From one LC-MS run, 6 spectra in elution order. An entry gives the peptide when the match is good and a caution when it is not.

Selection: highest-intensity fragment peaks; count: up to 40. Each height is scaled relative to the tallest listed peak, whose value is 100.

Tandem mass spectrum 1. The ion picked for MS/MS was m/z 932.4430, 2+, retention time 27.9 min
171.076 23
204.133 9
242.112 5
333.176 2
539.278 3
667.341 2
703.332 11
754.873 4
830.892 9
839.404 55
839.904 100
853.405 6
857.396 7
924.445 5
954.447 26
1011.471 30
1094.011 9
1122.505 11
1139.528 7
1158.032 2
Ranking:
  GEP(+15.99)GP(+15.99)VGVQGPP(+15.99)GPAGEEGK: 30%
  GEP(+15.99)GP(+15.99)VGVQGPPGP(+15.99)AGEEGK: 5%
  none of these: 65%
Positional isomers that this scan does not fully resolve.
Measured neutral mass: 1862.871 Da
Peak labels (first sequence): y(18)^2+ isotope (839.904) | y(18)^2+ (839.404) | y(11) (1011.471) | y(10) (954.447) | int P(+15.99)G (171.076) | y(12)-NH3 (1122.505) | y(2) (204.133) | y(18)-NH3^2+ (830.892) | y(9) (857.396) | y(12) (1139.528) | b(9) (853.405) | int P(+15.99)GP(+15.99)VGV (539.278) | y(3) (333.176)

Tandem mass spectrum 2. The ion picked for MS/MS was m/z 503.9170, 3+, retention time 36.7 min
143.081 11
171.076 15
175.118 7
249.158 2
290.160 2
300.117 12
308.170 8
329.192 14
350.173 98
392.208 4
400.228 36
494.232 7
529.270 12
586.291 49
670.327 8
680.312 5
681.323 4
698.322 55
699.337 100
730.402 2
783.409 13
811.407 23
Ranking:
  GLHGEFGLP(+15.99)GP(+15.99)AGP(+15.99)R: 75%
  none of these: 25%
Measured neutral mass: 1508.729 Da
Peak labels: y(7) (699.337) | y(7)^2+ (350.173) | b(7) (698.322) | y(6) (586.291) | b(8) (811.407) | int P(+15.99)G (171.076) | a(8) (783.409) | y(5) (529.270) | int P(+15.99)G-CO (143.081) | a(7) (670.327) | b(3) (308.170) | y(1) (175.118) | b(5) (494.232) | b(7)-H2O (680.312) | b(3)-H2O (290.160)

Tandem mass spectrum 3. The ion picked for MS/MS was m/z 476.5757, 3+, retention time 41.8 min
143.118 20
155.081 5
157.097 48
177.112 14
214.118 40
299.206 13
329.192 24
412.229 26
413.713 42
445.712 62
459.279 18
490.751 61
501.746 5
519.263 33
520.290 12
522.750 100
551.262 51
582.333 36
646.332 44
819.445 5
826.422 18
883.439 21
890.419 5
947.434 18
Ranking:
  GVGLGPGPM(+15.99)GLM(+15.99)GPR: 50%
  GVGLGPGP(+15.99)MGLM(+15.99)GPR: 25%
  none of these: 25%
Positional isomers that this scan does not fully resolve.
Measured neutral mass: 1426.705 Da
Peak labels (first sequence): y(10)^2+ (522.750) | y(8)^2+ (445.712) | y(10)-CH4SO^2+ (490.751) | y(11)^2+ (551.262) | b(2) (157.097) | y(6) (646.332) | y(8)-CH4SO^2+ (413.713) | b(3) (214.118) | y(6)-CH4SO (582.333) | y(11)-CH4SO^2+ (519.263) | y(4)-CH4SO (412.229) | y(3) (329.192) | y(9)-CH4SO (883.439) | y(8)-CH4SO (826.422) | y(9) (947.434) | b(7)-H2O (520.290) | int GP (155.081) | y(8) (890.419)

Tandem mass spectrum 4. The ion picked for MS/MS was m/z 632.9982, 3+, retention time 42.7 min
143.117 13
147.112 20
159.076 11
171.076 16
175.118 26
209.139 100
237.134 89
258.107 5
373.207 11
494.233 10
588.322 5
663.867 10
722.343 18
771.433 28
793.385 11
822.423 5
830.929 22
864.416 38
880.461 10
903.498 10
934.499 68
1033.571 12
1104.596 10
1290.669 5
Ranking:
  HVQ(+0.98)QIDAAVYLREPQ(+0.98)K: 55%
  HVQQ(+0.98)IDAAVYLREPQ(+0.98)K: 45%
Positional isomers that this scan does not fully resolve.
Protein: Matrix metalloproteinase-20 (MMP20, O60882)
Residues: 390-405
Measured neutral mass: 1895.973 Da
Peak labels (first sequence): a(2) (209.139) | b(2) (237.134) | y(7) (934.499) | b(8) (864.416) | y(6) (771.433) | y(14)^2+ (830.929) | y(1) (147.112) | b(6) (722.343) | y(8) (1033.571) | b(7) (793.385) | y(3) (373.207) | y(9) (1104.596) | b(4) (494.233) | y(15)^2+ (880.461) | y(11) (1290.669) | int Q(+0.98)Q (258.107) | y(10)^2+ (588.322)

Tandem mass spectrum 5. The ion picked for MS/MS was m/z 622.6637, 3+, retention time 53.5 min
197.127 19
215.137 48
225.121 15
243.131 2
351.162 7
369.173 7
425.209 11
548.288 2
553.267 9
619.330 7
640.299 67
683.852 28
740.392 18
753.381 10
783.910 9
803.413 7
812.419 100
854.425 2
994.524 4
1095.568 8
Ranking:
  Q(+0.98)LGSLQ(+0.98)RLNTLSQYSR: 85%
  Q(+0.98)LGSLQRLN(+0.98)TLSQYSR: 10%
Positional isomers that this scan does not fully resolve.
Chemical formula: C79H132N24O28
Bond coverage: 10 of 15
Protein: Ameloblastin (AMBN, Q9NP70)
Residues: 49-64
Measured neutral mass: 1864.969 Da
Order not shown by the fragments: Q1-L2, R7-N9, Y14-R16
Peak labels (first sequence): y(14)^2+ (812.419) | y(5) (640.299) | a(2) (215.137) | y(11)^2+ (683.852) | y(12)^2+ (740.392) | b(2)-H2O (225.121) | y(3) (425.209) | y(6) (753.381) | y(4) (553.267) | y(13)^2+ (783.910) | b(10)-H2O (1095.568) | y(10)^2+ (619.330) | b(4)-H2O (369.173) | y(14)-H2O^2+ (803.413) | b(9)-H2O (994.524) | b(2) (243.131) | b(10)-H2O^2+ (548.288) | y(7) (854.425)

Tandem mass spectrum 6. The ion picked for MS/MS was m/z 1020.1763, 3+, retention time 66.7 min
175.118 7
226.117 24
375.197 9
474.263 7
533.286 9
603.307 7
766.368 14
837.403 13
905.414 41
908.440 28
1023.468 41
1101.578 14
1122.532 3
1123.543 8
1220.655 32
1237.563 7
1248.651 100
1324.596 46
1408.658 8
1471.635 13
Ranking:
  TGIRPSTITSSFPQLM(+15.99)SN(+0.98)VDAAYEVAER isolated at M+1: 90%
Chemical formula: C131H209N35O47S
Bond coverage: 14 of 27
Protein: Matrix metalloproteinase-20 (MMP20, O60882)
Residues: 329-356
Measured neutral mass: 3057.507 Da (M+1 peak)
Order not shown by the fragments: T1-S11, P13-L15, A26-E27
Peak labels: b(12) (1248.651) | y(12) (1324.596) | y(16)^2+ (905.414) | y(9) (1023.468) | a(12) (1220.655) | y(8) (908.440) | int PQ (226.117) | y(6) (766.368) | b(11) (1101.578) | y(7) (837.403) | y(13) (1471.635) | y(3) (375.197) | y(10) isotope (1123.543) | y(11) (1237.563) | y(5) (603.307) | y(1) (175.118) | y(4) (474.263) | y(10) (1122.532)

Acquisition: Sample species: Homo sapiens. Paleoproteomic study of ancient dental calculus from 40 individuals at archaeological sites across the interior Tibetan Plateau, spanning the late Neolithic to the Imperial period, to trace the onset of dairy consumption. Individuals were grouped by whether they came from arable or non-arable (high-altitude steppe) regions. Extraction blanks and ancient sheep bone positive controls were processed with each of five extraction batches. Calculus demineralized in EDTA, SP3 protocol (GuHCl, TCEP, CAA, magnetic beads), trypsin digestion, C18 StageTip desalting; nanoACQUITY C18 HSS T3 nanoLC, Q Exactive DDA top-12 HCD, positive mode. Conditions of this sample: extract: SP3 protein extraction, tryptic peptides. Protease: trypsin. Acquisition was done on Q Exactive.